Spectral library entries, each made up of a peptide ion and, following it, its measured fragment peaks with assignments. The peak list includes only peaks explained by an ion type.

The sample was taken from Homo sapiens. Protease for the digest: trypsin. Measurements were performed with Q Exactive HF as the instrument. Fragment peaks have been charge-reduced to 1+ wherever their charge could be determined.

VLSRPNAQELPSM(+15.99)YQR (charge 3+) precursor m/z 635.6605
[1628.810]=20 "y14-CH4SO"
[1108.619]=4 "b10"
[1080.608]=5 "a10"
[995.524]=51 "b9"
[967.530]=40 "a9"
[866.481]=15 "b8"
[846.448]=5 "y7-CH4SO"
[838.483]=3 "a8"
[797.359]=49 "y6"
[738.422]=7 "b7"
[733.361]=100 "y6-CH4SO"
[716.338]=7 "y12-H2O²⁺"
[710.426]=6 "a7"
[700.309]=11 "y5"
[667.388]=5 "b6"
[549.280]=6 "y4-CH4SO"
[466.242]=4 "y3"
[456.294]=5 "b4"
[449.213]=4 "y3-NH3"
[213.159]=7 "b2"
[185.164]=22 "a2"
[175.118]=11 "y1"
Conf.: secure

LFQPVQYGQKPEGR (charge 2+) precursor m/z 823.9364
[1386.716]=3 "y12"
[1369.677]=4 "y12-NH3"
[1258.651]=100 "y11"
[1241.615]=10 "y11-NH3"
[1161.589]=12 "y10"
[1062.530]=19 "y9"
[1045.510]=9 "y9-NH3"
[934.474]=25 "y8"
[771.412]=20 "y7"
[754.385]=3 "y7-NH3"
[685.347]=6 "y12-NH3²⁺"
[684.857]=7 "y12-H2O²⁺"
[586.331]=6 "y5"
[523.252]=3 "y9-NH3²⁺"
[467.735]=2 "y8²⁺"
[458.236]=20 "y4"
[441.210]=2 "y4-NH3"
[389.218]=4 "b3"
[349.152]=2 "int QYG"
[325.186]=12 "int QPV"
[276.134]=7 "int FQ"
[261.159]=7 "b2"
[233.164]=20 "a2"
[232.140]=10 "y2"
[228.133]=3 "int VQ"
[197.128]=6 "int PV"
[175.118]=6 "y1"
[169.133]=8 "int PV-CO"
Conf.: secure

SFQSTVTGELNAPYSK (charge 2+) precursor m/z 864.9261
[1366.678]=6 "y13"
[1279.641]=10 "y12"
[1178.604]=15 "y11"
[1079.535]=35 "y10"
[1062.510]=3 "y10-NH3"
[978.487]=21 "y9"
[921.455]=4 "y8"
[792.421]=16 "y7"
[679.339]=16 "y6"
[662.309]=4 "y6-NH3"
[632.294]=3 "b6-H2O"
[565.299]=22 "y5"
[551.247]=4 "b5"
[547.285]=3 "y5-H2O"
[533.240]=4 "b5-H2O"
[494.261]=100 "y4"
[476.249]=7 "y4-H2O"
[450.197]=4 "b4"
[432.191]=3 "b4-H2O"
[419.192]=3 "int APYS"
[397.205]=12 "y3"
[363.166]=18 "b3"
[348.154]=10 "int PYS"
[345.155]=5 "b3-H2O"
[335.171]=2 "a3"
[288.119]=5 "int TGE"
[276.134]=8 "int FQ"
[261.122]=8 "int PY"
[235.108]=18 "b2"
[234.145]=26 "y2"
[233.127]=8 "int PY-CO"
[228.134]=4 "int LN"
[216.134]=6 "y2-H2O"
[216.098]=8 "int QS"
[207.113]=50 "a2"
[201.123]=5 "int TV"
[198.086]=8 "int QS-H2O"
[187.071]=3 "int GE"
[173.128]=4 "int TV-CO"
[169.096]=2 "int AP"
[147.113]=7 "y1"
Conf.: secure

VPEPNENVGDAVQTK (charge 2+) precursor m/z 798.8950
[1271.637]=100 "y12"
[1174.582]=27 "y11"
[1060.522]=25 "y10"
[931.480]=33 "y9"
[817.440]=29 "y8"
[718.374]=92 "y7"
[636.315]=30 "y12²⁺"
[567.240]=22 "int PEPNE"
[546.323]=46 "y5"
[359.193]=37 "y3-NH3"
[358.209]=24 "y3-H2O"
[341.143]=31 "int EPN"
[248.161]=42 "y2"
[197.128]=56 "b2"
[169.135]=44 "a2"
[147.113]=36 "y1"
Conf.: secure